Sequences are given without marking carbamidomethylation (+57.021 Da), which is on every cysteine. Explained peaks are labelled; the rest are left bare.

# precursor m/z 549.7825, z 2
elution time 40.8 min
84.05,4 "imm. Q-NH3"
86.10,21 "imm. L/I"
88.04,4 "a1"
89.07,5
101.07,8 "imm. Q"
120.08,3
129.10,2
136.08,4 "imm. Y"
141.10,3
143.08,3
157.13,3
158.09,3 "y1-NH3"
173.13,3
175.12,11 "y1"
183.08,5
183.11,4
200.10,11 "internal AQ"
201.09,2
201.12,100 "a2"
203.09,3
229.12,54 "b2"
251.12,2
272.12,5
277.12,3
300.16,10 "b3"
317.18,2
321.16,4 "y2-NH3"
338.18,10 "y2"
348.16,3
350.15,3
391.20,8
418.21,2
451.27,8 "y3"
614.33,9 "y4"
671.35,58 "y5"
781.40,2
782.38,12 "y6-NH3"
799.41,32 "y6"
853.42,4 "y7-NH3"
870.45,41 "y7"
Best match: DLAQGYLYR - secure
Modifications: none | Molecular formula: C50H75N13O15 | Calculated mass: 1097.5506 Da | Precursor mass error: -0.1 ppm | Explained intensity: 86% | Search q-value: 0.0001 | Source protein: Slr0698 protein (slr0698, Q55960) | Location: 18-26 | Measured neutral mass: 1097.550 Da | Residues whose order the peaks leave open: D1-L2

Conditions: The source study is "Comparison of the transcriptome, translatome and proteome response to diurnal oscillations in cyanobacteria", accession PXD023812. The biological material was derived from Synechocystis sp. PCC 6803 substr. GT-I. Conditions of this sample: strain: PCC 6803 substrain GT-I; material: cells; medium: BG-11; setting: turbidostat photobioreactor, artificial day-night light regime, 7% CO2. enzyme=trypsin. Instrument: Q Exactive HF; fragmentation: HCD.